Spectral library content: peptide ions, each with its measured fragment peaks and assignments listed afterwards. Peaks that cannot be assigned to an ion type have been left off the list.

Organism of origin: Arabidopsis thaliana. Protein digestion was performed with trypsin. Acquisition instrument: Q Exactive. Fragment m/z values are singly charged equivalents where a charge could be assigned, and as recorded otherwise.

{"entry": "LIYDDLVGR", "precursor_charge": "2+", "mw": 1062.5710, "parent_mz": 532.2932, "peaks": [[837.4103, 999, "y7"], [199.1803, 400, "a2"], [674.3458, 203, "y6"], [559.3210, 166, "y5"], [227.1751, 114, "b2"], [444.2921, 78, "y4"], [394.1226, 32, "YDD internal"], [136.0757, 29, "Y immonium"], [175.1184, 13, "y1"]]}
How sure: 99%